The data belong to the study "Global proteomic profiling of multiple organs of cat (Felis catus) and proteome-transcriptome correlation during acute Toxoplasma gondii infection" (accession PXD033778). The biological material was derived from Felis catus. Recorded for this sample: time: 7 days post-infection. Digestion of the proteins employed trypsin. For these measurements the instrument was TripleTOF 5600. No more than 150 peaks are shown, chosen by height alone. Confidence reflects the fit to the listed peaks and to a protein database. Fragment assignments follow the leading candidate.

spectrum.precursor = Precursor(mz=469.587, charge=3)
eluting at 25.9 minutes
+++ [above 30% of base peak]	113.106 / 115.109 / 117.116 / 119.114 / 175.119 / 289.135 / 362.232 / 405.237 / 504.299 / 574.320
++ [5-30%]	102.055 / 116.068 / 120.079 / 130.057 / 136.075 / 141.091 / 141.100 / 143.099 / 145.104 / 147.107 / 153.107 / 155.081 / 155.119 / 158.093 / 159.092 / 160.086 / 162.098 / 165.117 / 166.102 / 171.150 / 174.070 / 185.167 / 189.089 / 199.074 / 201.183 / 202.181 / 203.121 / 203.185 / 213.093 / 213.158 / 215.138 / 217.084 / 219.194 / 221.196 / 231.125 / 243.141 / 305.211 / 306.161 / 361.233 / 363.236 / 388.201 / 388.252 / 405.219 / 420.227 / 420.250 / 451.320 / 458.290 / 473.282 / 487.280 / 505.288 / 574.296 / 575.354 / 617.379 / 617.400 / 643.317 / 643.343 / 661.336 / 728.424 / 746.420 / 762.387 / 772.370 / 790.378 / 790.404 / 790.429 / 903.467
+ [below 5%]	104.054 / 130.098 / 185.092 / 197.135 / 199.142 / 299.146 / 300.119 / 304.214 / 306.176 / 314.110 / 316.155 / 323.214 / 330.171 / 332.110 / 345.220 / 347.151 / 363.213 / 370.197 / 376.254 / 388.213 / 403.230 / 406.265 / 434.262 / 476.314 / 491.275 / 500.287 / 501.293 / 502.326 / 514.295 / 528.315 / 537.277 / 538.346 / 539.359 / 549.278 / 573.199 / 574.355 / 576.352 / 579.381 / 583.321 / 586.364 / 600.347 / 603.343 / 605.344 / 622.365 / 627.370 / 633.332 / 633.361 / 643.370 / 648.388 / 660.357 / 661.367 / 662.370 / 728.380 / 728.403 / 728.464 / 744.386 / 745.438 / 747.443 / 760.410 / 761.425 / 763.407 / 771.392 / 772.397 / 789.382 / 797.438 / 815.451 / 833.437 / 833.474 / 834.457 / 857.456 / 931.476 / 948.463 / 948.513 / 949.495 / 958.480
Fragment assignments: y1 +R 175.119; y2 +M 306.161; y3++ +V 203.121; y4 +V 504.299; y5 +L 617.379; y6 +E 746.420; y7 +S 833.437; y8 +D 948.463; b1 +[iTRAQ8plex]-G 362.232; b3 +PD 574.320; b4 +S 661.336; b5 +E 790.378; b6 +L 903.467; y1-NH3 158.093; y2-NH3 289.135; y3-NH3 388.201; y5-NH3 600.347; y6-H2O 728.424; y7-H2O 815.451; b4-H2O 643.343; b5-H2O 772.370; a5 762.387; internal-VV-CO 171.150; internal-VV 199.142; internal-LV 213.158; internal-PDS 300.119; internal-DSE 332.110; immonium E 102.055; immonium M 104.054; tag ion 305.211; tag reporter 113.106; tag reporter 115.109; tag reporter 117.116; tag reporter 119.114; b1 iso1 363.236
Candidates, best first:
1. [iTRAQ8plex]-GPDSELVVMR [90%]
Modified residues: an iTRAQ 8-plex tag on the N-terminus; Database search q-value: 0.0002; From protein: non-specific serine/threonine protein kinase (MAST3, A0ABI8ADP0); Position in protein: 1244-1253; Protein's organism: Felis catus; Order taken from the database: none